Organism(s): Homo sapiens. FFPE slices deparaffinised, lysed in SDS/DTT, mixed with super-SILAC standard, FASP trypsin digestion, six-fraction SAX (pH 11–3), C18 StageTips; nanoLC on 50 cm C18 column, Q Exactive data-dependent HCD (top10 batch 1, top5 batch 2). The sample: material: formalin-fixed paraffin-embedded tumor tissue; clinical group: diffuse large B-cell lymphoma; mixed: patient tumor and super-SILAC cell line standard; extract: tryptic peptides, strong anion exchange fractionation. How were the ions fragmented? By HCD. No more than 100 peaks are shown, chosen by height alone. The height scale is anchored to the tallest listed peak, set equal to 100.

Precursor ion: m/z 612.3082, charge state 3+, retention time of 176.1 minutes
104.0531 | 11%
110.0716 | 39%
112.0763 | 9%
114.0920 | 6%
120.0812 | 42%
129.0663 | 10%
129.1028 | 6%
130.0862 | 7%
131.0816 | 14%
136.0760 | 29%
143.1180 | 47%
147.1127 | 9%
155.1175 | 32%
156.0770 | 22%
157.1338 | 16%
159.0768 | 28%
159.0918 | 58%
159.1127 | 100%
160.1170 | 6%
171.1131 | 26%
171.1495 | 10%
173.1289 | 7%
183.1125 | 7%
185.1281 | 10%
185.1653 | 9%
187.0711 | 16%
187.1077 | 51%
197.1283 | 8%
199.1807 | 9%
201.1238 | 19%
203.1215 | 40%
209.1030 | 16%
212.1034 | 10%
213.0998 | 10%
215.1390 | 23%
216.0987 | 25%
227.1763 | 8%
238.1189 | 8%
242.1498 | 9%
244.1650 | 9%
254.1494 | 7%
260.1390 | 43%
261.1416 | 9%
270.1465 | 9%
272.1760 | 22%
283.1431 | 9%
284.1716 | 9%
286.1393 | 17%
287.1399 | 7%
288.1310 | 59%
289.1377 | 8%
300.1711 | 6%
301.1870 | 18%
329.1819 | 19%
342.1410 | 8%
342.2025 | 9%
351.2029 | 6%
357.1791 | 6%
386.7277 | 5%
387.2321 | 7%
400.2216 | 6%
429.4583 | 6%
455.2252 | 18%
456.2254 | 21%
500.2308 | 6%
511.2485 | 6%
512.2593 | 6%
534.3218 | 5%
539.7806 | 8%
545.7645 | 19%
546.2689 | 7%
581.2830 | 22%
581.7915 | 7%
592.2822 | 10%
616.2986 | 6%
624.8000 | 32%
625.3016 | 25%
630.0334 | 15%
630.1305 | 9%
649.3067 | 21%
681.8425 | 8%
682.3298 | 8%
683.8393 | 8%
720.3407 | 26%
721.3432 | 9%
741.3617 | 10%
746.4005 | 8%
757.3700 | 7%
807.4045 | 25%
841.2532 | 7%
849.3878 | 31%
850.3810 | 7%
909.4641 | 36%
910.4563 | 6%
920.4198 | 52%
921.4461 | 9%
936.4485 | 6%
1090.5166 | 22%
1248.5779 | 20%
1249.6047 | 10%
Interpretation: SVTWISAGLAEAGHLEGH (99%)
Calculated mass: 1833.9010 Da; Explained intensity: 42%; Protein: F-box only protein 22 (FBXO22, Q8NEZ5); Location: 65-82; Species: Homo sapiens; Residues the ladder does not order: S1-V2, T3-I5, G8-L9
Annotated peaks: [(110.0716, "imm. H"), (156.0770, "y1"), (159.0918, "imm. W"), (159.1127, "a2"), (160.1170, "a2 M+1"), (187.1077, "b2"), (213.0998, "y2"), (216.0987, "internal SAG"), (242.1498, "internal AGL"), (270.1465, "b3-H2O"), (329.1819, "internal ISAG"), (342.1410, "y3"), (455.2252, "y4"), (456.2254, "b4-H2O"), (545.7645, "y11(2+)"), (546.2689, "y11(2+) M+1"), (581.2830, "y12(2+)"), (592.2822, "y5"), (624.8000, "y13(2+)"), (625.3016, "y13(2+) M+1"), (649.3067, "y6"), (681.8425, "b14-H2O(2+)"), (720.3407, "y7"), (721.3432, "y7 M+1"), (849.3878, "y8"), (920.4198, "y9"), (1090.5166, "y11"), (1248.5779, "y13")]